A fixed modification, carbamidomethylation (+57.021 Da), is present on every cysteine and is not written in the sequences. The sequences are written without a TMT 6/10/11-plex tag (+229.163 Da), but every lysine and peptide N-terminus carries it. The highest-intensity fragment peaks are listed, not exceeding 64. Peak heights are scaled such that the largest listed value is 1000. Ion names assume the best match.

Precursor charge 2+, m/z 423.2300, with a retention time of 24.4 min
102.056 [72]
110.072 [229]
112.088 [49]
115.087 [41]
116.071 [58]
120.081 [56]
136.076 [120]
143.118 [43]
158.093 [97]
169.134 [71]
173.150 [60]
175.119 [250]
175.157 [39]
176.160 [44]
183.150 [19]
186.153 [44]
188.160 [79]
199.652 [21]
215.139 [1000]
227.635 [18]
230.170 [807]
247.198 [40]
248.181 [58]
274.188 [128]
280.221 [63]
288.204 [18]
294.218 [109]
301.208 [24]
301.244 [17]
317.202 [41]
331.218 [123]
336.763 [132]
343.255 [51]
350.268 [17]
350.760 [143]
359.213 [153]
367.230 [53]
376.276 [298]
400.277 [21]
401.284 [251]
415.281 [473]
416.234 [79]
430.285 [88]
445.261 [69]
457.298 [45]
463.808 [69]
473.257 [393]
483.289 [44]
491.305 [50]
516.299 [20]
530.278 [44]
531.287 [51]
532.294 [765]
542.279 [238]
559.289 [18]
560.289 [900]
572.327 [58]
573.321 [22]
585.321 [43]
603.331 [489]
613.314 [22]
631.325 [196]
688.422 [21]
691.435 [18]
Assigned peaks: {"215.139": "y2", "359.213": "b1", "416.234": "b2", "473.257": "b3", "560.289": "b4", "631.325": "b5", "542.279": "b4-H2O", "613.314": "b5-H2O", "331.218": "a1", "445.261": "a3", "532.294": "a4", "603.331": "a5", "102.056": "E immonium", "230.170": "cleaved tag"}
Possible peptides:
1. EGGSAPV (confidence 90%)
PTMs: only the fixed ones
Molecular formula: C33[13C]4H61N8[15N]O13
Calculated mass: 844.4493 Da
Share of listed intensity explained: 58%
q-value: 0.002
Order not fixed by the main ion series: P6-V7

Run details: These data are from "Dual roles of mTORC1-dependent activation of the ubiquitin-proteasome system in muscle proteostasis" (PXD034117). Biological source: Mus musculus. The sample: material: skeletal muscle. Proteolytic enzyme: trypsin. Instrument | Q Exactive HF.